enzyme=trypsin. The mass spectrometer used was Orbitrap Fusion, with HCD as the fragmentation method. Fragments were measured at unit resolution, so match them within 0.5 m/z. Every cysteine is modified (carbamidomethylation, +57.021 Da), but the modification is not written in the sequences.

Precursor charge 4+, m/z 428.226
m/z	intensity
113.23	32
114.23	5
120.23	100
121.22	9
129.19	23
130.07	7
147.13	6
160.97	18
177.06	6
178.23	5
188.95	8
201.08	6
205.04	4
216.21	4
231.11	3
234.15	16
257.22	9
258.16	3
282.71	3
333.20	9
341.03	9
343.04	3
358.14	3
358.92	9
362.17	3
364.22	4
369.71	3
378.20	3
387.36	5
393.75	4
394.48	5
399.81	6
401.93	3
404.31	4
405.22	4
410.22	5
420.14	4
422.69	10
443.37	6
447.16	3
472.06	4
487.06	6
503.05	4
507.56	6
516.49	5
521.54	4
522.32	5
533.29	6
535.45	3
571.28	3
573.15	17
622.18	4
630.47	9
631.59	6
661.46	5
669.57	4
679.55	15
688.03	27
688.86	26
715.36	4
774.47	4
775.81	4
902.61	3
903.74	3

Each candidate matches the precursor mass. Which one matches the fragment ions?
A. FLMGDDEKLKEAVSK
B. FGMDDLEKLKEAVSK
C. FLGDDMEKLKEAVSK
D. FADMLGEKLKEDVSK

Select B (FGMDDLEKLKEAVSK).

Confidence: high
Ion assignments: y1 (147.13) | y2 (234.15) | y3 (333.20) | y4 (404.31) | y5 (533.29) | y6 (661.46) | y7 (774.47) | y8 (902.61) | y10++ (573.15) | y11++ (630.47) | y12++ (688.03) | b2 (205.04) | y1-H2O (129.19) | a2 (177.06) | Imm-F (120.23)